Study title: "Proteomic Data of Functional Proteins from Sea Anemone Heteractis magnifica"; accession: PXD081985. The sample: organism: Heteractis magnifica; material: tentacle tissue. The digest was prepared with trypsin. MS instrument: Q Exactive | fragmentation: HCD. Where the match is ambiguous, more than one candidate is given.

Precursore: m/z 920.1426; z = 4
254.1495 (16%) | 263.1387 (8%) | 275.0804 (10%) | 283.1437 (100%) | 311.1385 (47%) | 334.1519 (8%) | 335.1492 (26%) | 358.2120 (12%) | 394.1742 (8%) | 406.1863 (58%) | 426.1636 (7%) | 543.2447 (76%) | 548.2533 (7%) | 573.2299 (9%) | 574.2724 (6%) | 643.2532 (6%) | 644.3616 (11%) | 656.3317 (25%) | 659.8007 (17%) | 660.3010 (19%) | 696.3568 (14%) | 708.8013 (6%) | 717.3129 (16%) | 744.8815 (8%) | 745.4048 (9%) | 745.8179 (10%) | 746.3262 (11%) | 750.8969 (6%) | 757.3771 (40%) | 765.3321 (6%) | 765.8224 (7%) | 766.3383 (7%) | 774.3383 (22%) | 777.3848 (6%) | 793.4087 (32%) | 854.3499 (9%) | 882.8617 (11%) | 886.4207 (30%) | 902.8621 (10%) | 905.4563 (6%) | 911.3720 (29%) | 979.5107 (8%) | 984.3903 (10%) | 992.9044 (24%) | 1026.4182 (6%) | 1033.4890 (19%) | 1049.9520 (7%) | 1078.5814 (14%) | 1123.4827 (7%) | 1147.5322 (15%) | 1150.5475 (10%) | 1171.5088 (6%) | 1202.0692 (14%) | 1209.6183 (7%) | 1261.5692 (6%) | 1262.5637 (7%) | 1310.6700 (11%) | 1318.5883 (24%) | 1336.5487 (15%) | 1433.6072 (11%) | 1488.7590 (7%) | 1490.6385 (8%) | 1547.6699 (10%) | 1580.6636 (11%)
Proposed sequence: FYFDSETGKC(+57.02)TPFIYGGC(+57.02)GGN(+0.98)GNNFETLHAC(+57.02)R
Conf.: high
Theoretical neutral mass: 3676.5446 Da
Precursor error: -0.9 ppm
Backbone bonds with an ion: 21 of 31
Precursor neutral mass: 3676.541 Da
Peak annotations:
a2 283.1437
y4 543.2447
y3 406.1863
b2 311.1385
y6 757.3771
y7 886.4207
y17++ 911.3720
y2 335.1492
y5 656.3317
y11 1318.5883
y18++ 992.9044
y14++ 774.3383
y8 1033.4890
y11++ isotope 660.3010
y11++ 659.8007
b12++ 717.3129
b11 1336.5487
y9 1147.5322
PFI internal 358.2120
y13++ isotope 746.3262
b12 1433.6072
y16++ 882.8617
b13 1580.6636
y13++ 745.8179
y18-NH3++ 984.3903
y17-NH3++ 902.8621
GGC(+57.02) internal 275.0804
y14 1547.6699
b4 573.2299
y15++ 854.3499
y13 1490.6385
y10 isotope 1262.5637
y14-NH3++ 765.8224
YFD internal 426.1636
y10 1261.5692
b12-NH3++ 708.8013
y21++ 1171.5088
y9++ 574.2724
y14-H2O++ 765.3321